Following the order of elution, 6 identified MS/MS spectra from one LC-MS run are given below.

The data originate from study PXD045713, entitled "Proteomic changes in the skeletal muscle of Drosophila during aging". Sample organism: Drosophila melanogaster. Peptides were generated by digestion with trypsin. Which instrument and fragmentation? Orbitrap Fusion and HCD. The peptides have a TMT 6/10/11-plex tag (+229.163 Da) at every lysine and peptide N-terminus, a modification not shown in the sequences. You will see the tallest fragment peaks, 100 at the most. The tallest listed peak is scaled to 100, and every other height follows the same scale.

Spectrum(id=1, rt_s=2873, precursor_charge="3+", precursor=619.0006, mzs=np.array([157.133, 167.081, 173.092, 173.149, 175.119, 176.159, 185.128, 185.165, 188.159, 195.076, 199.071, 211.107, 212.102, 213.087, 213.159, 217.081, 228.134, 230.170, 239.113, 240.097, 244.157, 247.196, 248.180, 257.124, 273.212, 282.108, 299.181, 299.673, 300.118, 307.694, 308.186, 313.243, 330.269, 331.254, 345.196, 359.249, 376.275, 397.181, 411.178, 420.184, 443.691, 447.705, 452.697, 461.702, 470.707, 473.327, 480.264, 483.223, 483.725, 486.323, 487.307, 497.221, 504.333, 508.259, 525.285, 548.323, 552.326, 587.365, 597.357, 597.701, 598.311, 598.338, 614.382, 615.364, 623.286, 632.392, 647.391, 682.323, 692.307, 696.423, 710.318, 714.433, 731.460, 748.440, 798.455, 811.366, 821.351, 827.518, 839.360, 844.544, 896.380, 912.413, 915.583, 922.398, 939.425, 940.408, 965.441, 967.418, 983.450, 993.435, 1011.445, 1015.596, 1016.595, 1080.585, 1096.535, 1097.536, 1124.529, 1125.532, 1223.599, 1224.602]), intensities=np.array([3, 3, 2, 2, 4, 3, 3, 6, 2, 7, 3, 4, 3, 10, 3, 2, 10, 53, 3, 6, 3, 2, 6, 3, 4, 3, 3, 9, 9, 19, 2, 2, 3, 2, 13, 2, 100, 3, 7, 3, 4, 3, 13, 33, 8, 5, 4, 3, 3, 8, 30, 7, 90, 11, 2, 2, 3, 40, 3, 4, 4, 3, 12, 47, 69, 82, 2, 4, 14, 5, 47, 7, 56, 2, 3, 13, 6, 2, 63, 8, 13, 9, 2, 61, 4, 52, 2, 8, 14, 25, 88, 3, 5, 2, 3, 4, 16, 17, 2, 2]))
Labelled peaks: y1 +K at 376.28, y2 +Q at 504.33, y3 +Q at 632.39, y4 +V at 731.46, y5 +I at 844.54, y6 +A at 915.58, b1 +D at 345.20, b2 +Y at 508.26, b3 +D at 623.29, b4 +S at 710.32, b5 +E at 839.36, b6 +T at 940.41, b7 +A at 1011.45, b8 +I at 1124.53, b9 +V at 1223.60, y1-NH3 at 359.25, y2-H2O at 486.32, y2-NH3 at 487.31, y2-NH3(2+) at 244.16, y3-H2O at 614.38, y3-NH3 at 615.36, y3-NH3(2+) at 308.19, y4-NH3 at 714.43, y5-NH3 at 827.52, b4-H2O at 692.31, b5-H2O at 821.35, b6-H2O at 922.40, b7-H2O at 993.44, a2 at 480.26, a4 at 682.32, a5 at 811.37, a6 at 912.41, a7 at 983.45, a8 at 1096.54, int AI-CO at 157.13, int TA at 173.09, int AI at 185.13, int IV-CO at 185.17, int SE-H2O at 199.07, int IV at 213.16, int SE at 217.08, int VQ at 228.13, int QQ at 257.12, intact tag at 230.17, a8+i at 1097.54, b8+i at 1125.53, b9+i at 1224.60
Best candidate: DYDSETAIVQQK [0.99]
Modifications: only the fixed ones
Calculated mass: 1853.9777 Da

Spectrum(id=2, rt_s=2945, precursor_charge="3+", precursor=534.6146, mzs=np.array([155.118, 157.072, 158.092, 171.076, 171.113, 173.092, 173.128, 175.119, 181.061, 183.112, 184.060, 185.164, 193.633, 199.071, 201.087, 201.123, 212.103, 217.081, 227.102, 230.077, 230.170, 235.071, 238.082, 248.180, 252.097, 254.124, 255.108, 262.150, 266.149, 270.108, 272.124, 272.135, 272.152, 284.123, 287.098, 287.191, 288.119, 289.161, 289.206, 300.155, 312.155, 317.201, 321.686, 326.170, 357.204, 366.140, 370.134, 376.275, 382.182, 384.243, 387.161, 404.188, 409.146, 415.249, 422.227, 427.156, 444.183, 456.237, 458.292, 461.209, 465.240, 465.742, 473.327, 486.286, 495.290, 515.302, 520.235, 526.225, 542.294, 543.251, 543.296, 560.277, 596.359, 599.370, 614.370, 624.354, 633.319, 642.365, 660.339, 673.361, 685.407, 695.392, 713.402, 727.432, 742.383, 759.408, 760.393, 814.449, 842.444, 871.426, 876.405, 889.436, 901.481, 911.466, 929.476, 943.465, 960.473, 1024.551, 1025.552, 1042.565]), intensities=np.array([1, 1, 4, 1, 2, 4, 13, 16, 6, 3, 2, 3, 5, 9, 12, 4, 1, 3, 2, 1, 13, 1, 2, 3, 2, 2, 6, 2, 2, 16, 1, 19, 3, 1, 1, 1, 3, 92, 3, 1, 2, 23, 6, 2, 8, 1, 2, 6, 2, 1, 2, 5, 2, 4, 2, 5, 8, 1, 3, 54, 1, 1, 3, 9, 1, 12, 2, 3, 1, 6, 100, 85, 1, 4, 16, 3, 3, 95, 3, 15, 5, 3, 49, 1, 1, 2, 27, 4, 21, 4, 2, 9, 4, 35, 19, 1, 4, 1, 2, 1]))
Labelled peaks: y1 +R at 175.12, y2 +N at 289.16, y3 +D at 404.19, y4 +G at 461.21, y5 +V at 560.28, y6 +I at 673.36, y7 +S at 760.39, y8 +E at 889.44, y9 +A at 960.47, b1 +S at 317.20, b3 +PE at 543.30, b4 +V at 642.37, b5 +A at 713.40, b6 +E at 842.44, b7 +S at 929.48, b8 +I at 1042.57, y1-NH3 at 158.09, y2-NH3 at 272.14, y3-NH3 at 387.16, y4-NH3 at 444.18, y5-NH3 at 543.25, y7-H2O at 742.38, y8-H2O at 871.43, b4-H2O at 624.35, b5-H2O at 695.39, b7-H2O at 911.47, b8-H2O at 1024.55, a1 at 289.21, a3 at 515.30, a4 at 614.37, a5 at 685.41, a6 at 814.45, a7 at 901.48, int VA at 171.11, int AE-CO at 173.09, int SI-CO at 173.13, int SI-H2O at 183.11, int ES-H2O at 199.07, int AE at 201.09, int SI at 201.12, int ES at 217.08, int PE at 227.10, int DN at 230.08, int AES-H2O at 270.11, int VGD at 272.12, int GDN at 287.10, int AES at 288.12, int EVA at 300.16, int PEV at 326.17, intact tag at 230.17
Best candidate: SPEVAESIVGDNR [0.99]
Modifications: only the fixed ones
Calculated mass: 1600.8260 Da
Protein: Alpha-tubulin N-acetyltransferase 1 (Atat, Q9VSY4)
Protein positions: 358-370

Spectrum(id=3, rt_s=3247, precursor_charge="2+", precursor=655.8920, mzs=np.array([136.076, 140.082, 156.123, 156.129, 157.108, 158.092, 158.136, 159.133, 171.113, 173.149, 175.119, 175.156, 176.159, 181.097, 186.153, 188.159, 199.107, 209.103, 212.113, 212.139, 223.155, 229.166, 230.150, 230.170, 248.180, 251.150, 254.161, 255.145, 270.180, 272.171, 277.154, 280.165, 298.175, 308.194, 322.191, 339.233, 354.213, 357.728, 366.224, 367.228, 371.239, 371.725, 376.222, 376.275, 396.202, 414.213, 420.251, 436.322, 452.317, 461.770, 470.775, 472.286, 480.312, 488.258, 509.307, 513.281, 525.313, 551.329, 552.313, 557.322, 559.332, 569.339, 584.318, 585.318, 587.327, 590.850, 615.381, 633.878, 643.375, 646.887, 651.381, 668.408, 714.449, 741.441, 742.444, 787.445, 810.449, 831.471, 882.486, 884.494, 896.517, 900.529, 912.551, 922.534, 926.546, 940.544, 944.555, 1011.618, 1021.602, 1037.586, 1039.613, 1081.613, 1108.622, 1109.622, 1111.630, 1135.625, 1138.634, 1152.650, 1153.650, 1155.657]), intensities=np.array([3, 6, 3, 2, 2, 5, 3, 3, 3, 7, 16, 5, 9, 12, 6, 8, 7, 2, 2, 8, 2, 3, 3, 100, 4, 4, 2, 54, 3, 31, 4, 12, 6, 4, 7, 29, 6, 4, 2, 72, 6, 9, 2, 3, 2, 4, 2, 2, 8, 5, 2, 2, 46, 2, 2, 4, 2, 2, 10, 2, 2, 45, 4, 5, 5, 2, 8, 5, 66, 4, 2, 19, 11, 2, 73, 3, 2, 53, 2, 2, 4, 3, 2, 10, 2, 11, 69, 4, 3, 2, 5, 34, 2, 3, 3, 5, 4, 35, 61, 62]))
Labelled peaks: y1 +R at 175.12, y2 +P at 272.17, y3 +V at 371.24, y4 +T at 472.29, y5 +P at 569.34, y6 +V at 668.41, y7 +Y at 831.47, y8 +L at 944.56, b1 +H at 367.23, b2 +L at 480.31, b3 +Y at 643.38, b4 +V at 742.44, b4(2+) at 371.73, b5(2+) +P at 420.25, b6 +T at 940.54, b6(2+) at 470.78, b7 +V at 1039.61, y1-H2O at 157.11, y1-NH3 at 158.09, y2-H2O at 254.16, y2-NH3 at 255.15, y3-NH3 at 354.21, y5-H2O at 551.33, y5-NH3 at 552.31, y6-NH3 at 651.38, y8-H2O at 926.55, b6-H2O at 922.53, b6-H2O(2+) at 461.77, b7-H2O at 1021.60, a1 at 339.23, a2 at 452.32, a3 at 615.38, a4 at 714.45, a6 at 912.55, a7 at 1011.62, prec-H2O(2+) at 646.89, int PT-CO at 171.11, int PT-H2O at 181.10, int PT at 199.11, int LY at 277.15, int VPT-H2O at 280.17, int VPT at 298.18, int LYV at 376.22, imm Y at 136.08, intact tag at 230.17
Best candidate: HLYVPTVPR [0.99]
Modifications: only the fixed ones
Calculated mass: 1309.7709 Da
Protein: transketolase (Tkt, Q9VHN7)
Protein positions: 590-598

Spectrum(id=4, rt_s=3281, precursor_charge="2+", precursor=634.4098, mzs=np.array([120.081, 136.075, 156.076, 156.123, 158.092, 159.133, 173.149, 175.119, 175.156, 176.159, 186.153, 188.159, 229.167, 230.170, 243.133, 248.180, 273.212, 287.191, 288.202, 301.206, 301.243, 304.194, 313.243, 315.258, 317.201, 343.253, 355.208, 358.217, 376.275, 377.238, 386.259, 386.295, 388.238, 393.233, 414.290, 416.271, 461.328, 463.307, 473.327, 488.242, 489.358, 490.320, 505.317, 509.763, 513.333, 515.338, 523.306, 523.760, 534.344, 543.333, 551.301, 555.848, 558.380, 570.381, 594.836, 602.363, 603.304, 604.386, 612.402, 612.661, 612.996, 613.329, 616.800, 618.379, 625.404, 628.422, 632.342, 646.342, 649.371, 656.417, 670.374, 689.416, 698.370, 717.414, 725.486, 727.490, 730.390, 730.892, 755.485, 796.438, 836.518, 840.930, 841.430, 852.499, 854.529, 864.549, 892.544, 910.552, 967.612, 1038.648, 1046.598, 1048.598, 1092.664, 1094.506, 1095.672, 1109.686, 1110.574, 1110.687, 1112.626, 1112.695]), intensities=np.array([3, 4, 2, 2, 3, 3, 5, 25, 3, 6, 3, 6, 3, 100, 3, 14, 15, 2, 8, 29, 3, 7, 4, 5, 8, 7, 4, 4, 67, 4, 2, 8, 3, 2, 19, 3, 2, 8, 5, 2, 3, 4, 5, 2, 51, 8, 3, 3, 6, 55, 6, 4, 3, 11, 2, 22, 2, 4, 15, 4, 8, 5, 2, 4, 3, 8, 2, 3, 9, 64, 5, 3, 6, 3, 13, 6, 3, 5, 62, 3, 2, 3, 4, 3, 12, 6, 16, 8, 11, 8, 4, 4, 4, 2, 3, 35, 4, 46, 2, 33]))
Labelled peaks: y1 +K at 376.28, y2 +H at 513.33, y3 +V at 612.40, y4 +L at 725.49, y5 +E at 854.53, y6 +I at 967.61, b1 +A at 301.21, b2 +I at 414.29, b3 +E at 543.33, b4 +L at 656.42, b5 +V at 755.49, b6 +H at 892.54, y5-H2O at 836.52, a1 at 273.21, a2 at 386.30, a3 at 515.34, a4 at 628.42, a5 at 727.49, a6 at 864.55, prec-H2O(2+) at 625.40, int IE at 243.13, intact tag at 230.17
Best candidate: AIELVHK [0.99]
Modifications: only the fixed ones
Calculated mass: 1266.8066 Da
Protein: AT02348p (UQCR-C2, Q9VV75)
Protein positions: 164-170

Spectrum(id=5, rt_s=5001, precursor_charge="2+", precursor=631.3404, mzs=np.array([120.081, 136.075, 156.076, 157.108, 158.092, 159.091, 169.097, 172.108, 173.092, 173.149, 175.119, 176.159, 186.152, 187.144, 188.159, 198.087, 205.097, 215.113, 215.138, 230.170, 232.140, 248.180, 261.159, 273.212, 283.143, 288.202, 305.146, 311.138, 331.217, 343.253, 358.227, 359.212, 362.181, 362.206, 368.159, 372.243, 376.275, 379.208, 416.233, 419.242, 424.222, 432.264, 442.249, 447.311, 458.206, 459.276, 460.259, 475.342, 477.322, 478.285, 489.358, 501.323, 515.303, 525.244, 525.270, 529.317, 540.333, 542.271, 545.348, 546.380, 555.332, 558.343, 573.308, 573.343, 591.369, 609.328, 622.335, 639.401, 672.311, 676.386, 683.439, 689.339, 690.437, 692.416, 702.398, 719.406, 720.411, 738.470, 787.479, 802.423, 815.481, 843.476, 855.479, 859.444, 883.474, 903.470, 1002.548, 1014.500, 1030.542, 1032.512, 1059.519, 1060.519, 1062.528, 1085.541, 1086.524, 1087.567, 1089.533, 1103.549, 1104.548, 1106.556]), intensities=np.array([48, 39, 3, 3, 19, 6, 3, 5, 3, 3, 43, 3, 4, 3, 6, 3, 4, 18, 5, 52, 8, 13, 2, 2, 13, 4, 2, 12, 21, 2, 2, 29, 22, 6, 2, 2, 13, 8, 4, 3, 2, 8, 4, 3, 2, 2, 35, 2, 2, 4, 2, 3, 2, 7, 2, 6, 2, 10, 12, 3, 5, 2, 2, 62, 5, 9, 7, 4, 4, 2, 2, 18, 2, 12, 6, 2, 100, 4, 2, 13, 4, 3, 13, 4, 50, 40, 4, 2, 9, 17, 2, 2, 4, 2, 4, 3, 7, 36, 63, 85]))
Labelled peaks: y1 +R at 175.12, y2 +G at 232.14, y3 +F at 379.21, y4 +Y at 542.27, y5 +F at 689.34, y6 +I at 802.42, y7 +T at 903.47, b1 +E at 359.21, b2 +T at 460.26, b3 +I at 573.34, b4 +F at 720.41, b5 +Y at 883.47, b6 +F at 1030.54, b7 +G at 1087.57, y1-H2O at 157.11, y1-NH3 at 158.09, y2-NH3 at 215.11, y3-NH3 at 362.18, y4-NH3 at 525.24, y5-NH3 at 672.31, b2-H2O at 442.25, b3-H2O at 555.33, b4-H2O at 702.40, a1 at 331.22, a2 at 432.26, a3 at 545.35, a4 at 692.42, a5 at 855.48, a6 at 1002.55, prec-H2O(2+) at 622.34, int TI-CO at 187.14, int FG at 205.10, int TI at 215.14, int IF at 261.16, int FY-CO at 283.14, int FY at 311.14, int TIF at 362.21, int YFG at 368.16, int IFY at 424.22, int FYF at 458.21, int TIFY at 525.27, imm F at 120.08, imm Y at 136.08, intact tag at 230.17
Best candidate: ETIFYFGR [0.99]
Modifications: only the fixed ones
Calculated mass: 1260.6706 Da
Protein: RH61964p (Dmel\CG11147, Q9VMM9)
Protein positions: 100-107

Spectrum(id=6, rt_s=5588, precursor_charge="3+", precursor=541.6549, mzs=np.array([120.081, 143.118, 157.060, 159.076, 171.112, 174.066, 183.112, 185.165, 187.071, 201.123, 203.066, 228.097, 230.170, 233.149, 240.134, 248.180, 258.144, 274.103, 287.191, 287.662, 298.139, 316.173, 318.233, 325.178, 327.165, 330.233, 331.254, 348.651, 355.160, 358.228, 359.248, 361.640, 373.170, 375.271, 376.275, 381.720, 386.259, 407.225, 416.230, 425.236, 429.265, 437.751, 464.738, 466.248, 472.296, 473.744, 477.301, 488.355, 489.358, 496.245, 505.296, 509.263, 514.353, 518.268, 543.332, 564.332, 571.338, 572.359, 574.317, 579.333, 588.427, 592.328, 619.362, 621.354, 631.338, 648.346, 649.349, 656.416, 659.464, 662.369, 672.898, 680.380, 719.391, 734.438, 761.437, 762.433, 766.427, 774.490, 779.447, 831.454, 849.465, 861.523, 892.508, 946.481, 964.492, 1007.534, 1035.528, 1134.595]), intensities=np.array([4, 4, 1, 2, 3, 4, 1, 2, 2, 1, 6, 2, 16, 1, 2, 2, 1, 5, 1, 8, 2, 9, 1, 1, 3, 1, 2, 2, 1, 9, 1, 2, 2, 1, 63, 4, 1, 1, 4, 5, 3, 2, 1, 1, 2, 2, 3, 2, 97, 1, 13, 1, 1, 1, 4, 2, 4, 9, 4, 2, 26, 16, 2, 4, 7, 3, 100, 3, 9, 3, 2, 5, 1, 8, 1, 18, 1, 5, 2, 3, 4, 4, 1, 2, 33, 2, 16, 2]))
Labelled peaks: y1 +K at 376.28, y2 +L at 489.36, y3 +V at 588.43, y4 +A at 659.46, y4(2+) at 330.23, y5 +D at 774.49, y6 +S at 861.52, b1 +G at 287.19, b2 +A at 358.23, b3 +F at 505.30, b4 +S at 592.33, b5 +G at 649.35, b6 +L at 762.43, b7 +S at 849.47, b8 +D at 964.49, b9 +A at 1035.53, b10 +V at 1134.60, y1-NH3 at 359.25, b4-H2O at 574.32, b5-H2O at 631.34, b7-H2O at 831.45, b8-H2O at 946.48, a3 at 477.30, a4 at 564.33, a5 at 621.35, a6 at 734.44, a9 at 1007.53, int GL-CO at 143.12, int DA-CO at 159.08, int GL at 171.11, int LS-H2O at 183.11, int DA at 187.07, int LS at 201.12, int SD at 203.07, int SGL-H2O at 240.13, int SGL at 258.14, int SDA at 274.10, int GLSD at 373.17, imm F at 120.08, intact tag at 230.17
Best candidate: GAFSGLSDAVLK [0.99]
Modifications: only the fixed ones
Calculated mass: 1621.9445 Da
Protein: Multidrug resistance protein homolog 65 (Mdr65, Q00748)
Protein positions: 298-309